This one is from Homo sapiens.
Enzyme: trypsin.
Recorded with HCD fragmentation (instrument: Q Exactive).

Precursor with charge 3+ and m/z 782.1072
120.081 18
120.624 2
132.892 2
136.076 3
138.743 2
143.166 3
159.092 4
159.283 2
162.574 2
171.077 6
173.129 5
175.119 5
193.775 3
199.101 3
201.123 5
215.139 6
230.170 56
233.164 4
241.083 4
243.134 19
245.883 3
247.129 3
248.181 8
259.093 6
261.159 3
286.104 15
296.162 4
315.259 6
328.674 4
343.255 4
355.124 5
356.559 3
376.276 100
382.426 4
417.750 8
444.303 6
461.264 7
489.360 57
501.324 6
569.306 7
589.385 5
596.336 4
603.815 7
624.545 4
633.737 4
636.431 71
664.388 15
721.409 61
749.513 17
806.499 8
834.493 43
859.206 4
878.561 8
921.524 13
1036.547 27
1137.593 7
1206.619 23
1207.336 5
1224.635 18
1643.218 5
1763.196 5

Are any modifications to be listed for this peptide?
Yes. The peptide carries the following: a TMT 6/10/11-plex tag on the N-terminus and a TMT 6/10/11-plex tag on K17.

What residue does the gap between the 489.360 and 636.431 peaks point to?
The two peaks differ by 147.071; this matches phenylalanine (F), residue mass 147.068.

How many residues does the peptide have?
17 residues long.

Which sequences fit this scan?
[+229.1629]-LTGYGISDTSLEEIFLK[+229.1629]
Conf.: 99%

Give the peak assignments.
120.081 [imm F] | 136.076 [imm Y] | 173.129 [internal-IS-28] | 201.123 [internal-IS] | 215.139 [internal-LE-28] | 230.170 [intact tag] | 233.164 [internal-IF-28] | 241.083 [internal-EE-18] | 243.134 [internal-LE] | 259.093 [internal-EE] | 261.159 [internal-IF] | 315.259 [a1] | 343.255 [b1] | 376.276 [y1] | 444.303 [b2] | 489.360 [y2] | 501.324 [b3] | 636.431 [y3] | 664.388 [b4] | 721.409 [b5] | 749.513 [y4] | 806.499 [a6] | 834.493 [b6] | 878.561 [y5] | 921.524 [b7] | 1036.547 [b8] | 1137.593 [b9] | 1206.619 [b10-18] | 1224.635 [b10]

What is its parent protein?
Phospholipid-transporting ATPase ABCA7 (ABCA7, Q8IZY2), residues 1129 to 1145.

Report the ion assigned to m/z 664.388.
Peak at m/z 664.388, assigned b4: the first 4 residues (LTGY), charge 1+.